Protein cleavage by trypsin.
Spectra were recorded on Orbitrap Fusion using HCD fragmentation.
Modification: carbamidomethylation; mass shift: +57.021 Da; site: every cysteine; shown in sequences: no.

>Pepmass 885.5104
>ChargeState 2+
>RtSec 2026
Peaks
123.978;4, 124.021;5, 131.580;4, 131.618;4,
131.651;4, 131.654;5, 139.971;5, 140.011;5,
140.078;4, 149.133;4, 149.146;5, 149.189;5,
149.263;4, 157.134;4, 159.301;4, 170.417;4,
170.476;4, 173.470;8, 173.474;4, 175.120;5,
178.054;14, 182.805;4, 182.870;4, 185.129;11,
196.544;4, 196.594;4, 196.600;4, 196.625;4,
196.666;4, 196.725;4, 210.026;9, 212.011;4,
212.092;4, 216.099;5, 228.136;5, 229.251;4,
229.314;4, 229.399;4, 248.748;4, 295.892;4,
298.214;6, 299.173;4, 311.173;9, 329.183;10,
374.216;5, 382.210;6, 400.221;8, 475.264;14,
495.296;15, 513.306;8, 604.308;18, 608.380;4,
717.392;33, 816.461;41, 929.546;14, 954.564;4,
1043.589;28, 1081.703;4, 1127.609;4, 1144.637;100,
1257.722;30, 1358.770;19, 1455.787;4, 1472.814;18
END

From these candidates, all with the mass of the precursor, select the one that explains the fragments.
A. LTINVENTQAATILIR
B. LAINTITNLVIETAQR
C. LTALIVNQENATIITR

B.

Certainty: 0.99
Explained peaks: 157.13 a2 | 175.12 y1 | 185.13 b2 | 216.10 internal NT | 228.14 internal IN | 298.21 b3 | 299.17 internal AIN | 311.17 internal INT-H2O | 329.18 internal INT | 374.22 y3 | 400.22 internal AINT | 475.26 y4 | 495.30 b5-H2O | 513.31 b5 | 604.31 y5 | 608.38 b6-H2O | 717.39 y6 | 816.46 y7 | 929.55 y8 | 954.56 b9 | 1043.59 y9 | 1127.61 y10-NH3 | 1144.64 y10 | 1257.72 y11 | 1358.77 y12 | 1455.79 y13-NH3 | 1472.81 y13